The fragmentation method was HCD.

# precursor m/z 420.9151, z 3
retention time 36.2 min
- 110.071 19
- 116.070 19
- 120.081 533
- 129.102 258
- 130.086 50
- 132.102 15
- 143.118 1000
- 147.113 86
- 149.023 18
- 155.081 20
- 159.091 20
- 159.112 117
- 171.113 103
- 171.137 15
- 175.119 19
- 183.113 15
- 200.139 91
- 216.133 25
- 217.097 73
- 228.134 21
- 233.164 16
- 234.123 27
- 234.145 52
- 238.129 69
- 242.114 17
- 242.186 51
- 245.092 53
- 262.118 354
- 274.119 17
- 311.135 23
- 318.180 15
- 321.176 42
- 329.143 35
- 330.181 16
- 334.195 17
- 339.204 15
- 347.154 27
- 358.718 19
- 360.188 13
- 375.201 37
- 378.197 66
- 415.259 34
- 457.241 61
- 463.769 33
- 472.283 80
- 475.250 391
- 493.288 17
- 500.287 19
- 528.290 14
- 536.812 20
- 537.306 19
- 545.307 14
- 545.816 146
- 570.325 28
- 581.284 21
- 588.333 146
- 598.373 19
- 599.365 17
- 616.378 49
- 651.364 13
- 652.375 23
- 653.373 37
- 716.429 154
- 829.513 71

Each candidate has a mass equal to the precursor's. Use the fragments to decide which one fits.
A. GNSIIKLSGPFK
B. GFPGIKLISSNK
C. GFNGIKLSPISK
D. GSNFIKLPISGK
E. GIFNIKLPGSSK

E - GIFNIKLPGSSK. Count of matched b and y ions: 1 for A, 1 for B, 2 for C, 1 for D and 16 for E.

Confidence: 99%
Annotation: 147.113 y1, 234.145 y2, 321.176 y3, 378.197 y4, 475.250 y5, 238.129 y5^2, 588.333 y6, 716.429 y7, 358.718 y7^2, 829.513 y8, 415.259 y8^2, 472.283 y9^2, 545.816 y10^2, 171.113 b2, 318.180 b3, 545.307 b5, 129.102 y1-H2O, 130.086 y1-NH3, 216.133 y2-H2O, 360.188 y4-H2O, 457.241 y5-H2O, 570.325 y6-H2O, 463.769 y9-NH3^2, 536.812 y10-H2O^2, 537.306 y10-NH3^2, 143.118 a2, 155.081 internal PG, 200.139 internal NI-CO, 228.134 internal NI, 234.123 internal FN-CO, 242.114 internal PGS, 242.186 internal IK, 262.118 internal FN, 329.143 internal PGSS, 375.201 internal IFN, 120.081 F immonium